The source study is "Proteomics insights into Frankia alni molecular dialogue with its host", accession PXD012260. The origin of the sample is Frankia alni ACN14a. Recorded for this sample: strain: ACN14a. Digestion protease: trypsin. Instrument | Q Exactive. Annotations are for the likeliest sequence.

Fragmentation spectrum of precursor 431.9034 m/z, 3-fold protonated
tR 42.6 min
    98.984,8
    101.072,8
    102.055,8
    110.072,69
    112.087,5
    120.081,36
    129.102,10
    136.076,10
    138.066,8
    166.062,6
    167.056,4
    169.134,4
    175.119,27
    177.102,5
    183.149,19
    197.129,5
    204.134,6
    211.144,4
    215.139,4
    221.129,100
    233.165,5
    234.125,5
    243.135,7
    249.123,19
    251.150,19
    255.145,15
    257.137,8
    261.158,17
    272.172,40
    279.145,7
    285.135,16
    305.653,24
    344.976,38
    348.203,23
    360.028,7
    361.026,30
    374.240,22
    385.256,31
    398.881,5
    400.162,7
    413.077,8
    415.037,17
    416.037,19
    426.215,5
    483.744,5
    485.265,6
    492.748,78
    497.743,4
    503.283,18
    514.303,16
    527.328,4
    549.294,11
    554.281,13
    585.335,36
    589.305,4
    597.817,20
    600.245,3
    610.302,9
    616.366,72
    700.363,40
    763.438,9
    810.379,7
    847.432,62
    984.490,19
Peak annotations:
m/z 175.119: y1 +R
m/z 272.172: y2 +P
m/z 385.256: y3 +L
m/z 514.303: y4 +E
m/z 585.335: y5 +A
m/z 700.363: y6 +D
m/z 847.432: y7 +F
m/z 984.490: y8 +H
m/z 492.748: y8(2+)
m/z 549.294: y9(2+) +L
m/z 597.817: y10(2+) +P
m/z 398.881: y10(3+)
m/z 197.129: b2 +VP
m/z 255.145: y2-NH3
m/z 483.744: y8-H2O(2+)
m/z 589.305: y10-NH3(2+)
m/z 169.134: a2
m/z 183.149: int PL-CO
m/z 211.144: int PL
m/z 215.139: int EL-CO
m/z 243.135: int EL
m/z 251.150: int LH
m/z 257.137: int HF-CO
m/z 285.135: int HF
m/z 348.203: int PLH
m/z 400.162: int HFD
m/z 610.302: int PLHFD
m/z 102.055: imm. E
m/z 110.072: imm. H
m/z 112.087: imm. R-NH3
m/z 120.081: imm. F
ID: VPLHFDAELPR
Est. probability: 0.99
Modifications: none
Explained intensity: 56%
Cleavages seen: 10 of 10
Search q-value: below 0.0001
Source protein: Histidine--tRNA ligase (hisS, Q0RDU0)
Species: Frankia alni
Observed mass: 1292.688 Da
Stretches of unproven order: none